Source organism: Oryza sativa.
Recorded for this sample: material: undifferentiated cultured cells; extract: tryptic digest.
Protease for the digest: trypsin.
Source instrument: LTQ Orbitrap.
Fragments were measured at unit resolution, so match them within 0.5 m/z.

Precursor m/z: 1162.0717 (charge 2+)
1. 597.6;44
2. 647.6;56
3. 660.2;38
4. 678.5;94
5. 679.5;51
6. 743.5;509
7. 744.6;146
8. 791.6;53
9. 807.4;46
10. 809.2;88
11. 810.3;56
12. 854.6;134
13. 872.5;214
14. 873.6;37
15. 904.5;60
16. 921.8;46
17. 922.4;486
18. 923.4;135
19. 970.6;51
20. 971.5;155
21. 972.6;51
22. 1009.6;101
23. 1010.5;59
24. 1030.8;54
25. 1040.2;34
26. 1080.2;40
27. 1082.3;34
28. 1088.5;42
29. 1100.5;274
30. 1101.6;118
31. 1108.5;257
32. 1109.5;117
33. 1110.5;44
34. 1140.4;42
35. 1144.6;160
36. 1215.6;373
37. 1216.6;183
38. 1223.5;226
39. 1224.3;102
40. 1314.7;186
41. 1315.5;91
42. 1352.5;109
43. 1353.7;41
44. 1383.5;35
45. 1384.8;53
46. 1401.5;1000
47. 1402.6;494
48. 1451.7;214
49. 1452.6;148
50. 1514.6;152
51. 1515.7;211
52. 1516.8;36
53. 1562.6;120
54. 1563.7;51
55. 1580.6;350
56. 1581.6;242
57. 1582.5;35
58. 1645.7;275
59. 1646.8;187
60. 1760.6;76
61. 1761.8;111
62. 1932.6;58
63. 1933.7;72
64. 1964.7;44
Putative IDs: {"FKDTADMISVDEVEPASEIVK": "99%"}
Matched intensity: 80%
Order not fixed by the main ion series: K2-D6, P15-E18, I19-K21
Peaks accounted for:
1. 597.6;44 (?)
2. 647.6;56 (?)
3. 660.2;38 (b6-H2O)
4. 678.5;94 (?)
5. 679.5;51 (?)
6. 743.5;509 (y7)
7. 744.6;146 (y7 isotope)
8. 791.6;53 (?)
9. 807.4;46 (?)
10. 809.2;88 (b7)
11. 810.3;56 (b7 isotope)
12. 854.6;134 (?)
13. 872.5;214 (y8)
14. 873.6;37 (y8 isotope)
15. 904.5;60 (b8-H2O)
16. 921.8;46 (?)
17. 922.4;486 (b8)
18. 923.4;135 (b8 isotope)
19. 970.6;51 (?)
20. 971.5;155 (y9)
21. 972.6;51 (y9 isotope)
22. 1009.6;101 (b9)
23. 1010.5;59 (b9 isotope)
24. 1030.8;54 (?)
25. 1040.2;34 (?)
26. 1080.2;40 (?)
27. 1082.3;34 (?)
28. 1088.5;42 (y20++)
29. 1100.5;274 (y10)
30. 1101.6;118 (y10 isotope)
31. 1108.5;257 (b10)
32. 1109.5;117 (b10 isotope)
33. 1110.5;44 (?)
34. 1140.4;42 (?)
35. 1144.6;160 (?)
36. 1215.6;373 (y11)
37. 1216.6;183 (y11 isotope)
38. 1223.5;226 (b11)
39. 1224.3;102 (b11 isotope)
40. 1314.7;186 (y12)
41. 1315.5;91 (y12 isotope)
42. 1352.5;109 (b12)
43. 1353.7;41 (b12 isotope)
44. 1383.5;35 (y13-H2O)
45. 1384.8;53 (?)
46. 1401.5;1000 (y13)
47. 1402.6;494 (y13 isotope)
48. 1451.7;214 (b13)
49. 1452.6;148 (b13 isotope)
50. 1514.6;152 (?)
51. 1515.7;211 (?)
52. 1516.8;36 (?)
53. 1562.6;120 (b14-H2O)
54. 1563.7;51 (?)
55. 1580.6;350 (b14)
56. 1581.6;242 (b14 isotope)
57. 1582.5;35 (?)
58. 1645.7;275 (y15)
59. 1646.8;187 (y15 isotope)
60. 1760.6;76 (?)
61. 1761.8;111 (?)
62. 1932.6;58 (?)
63. 1933.7;72 (?)
64. 1964.7;44 (b18)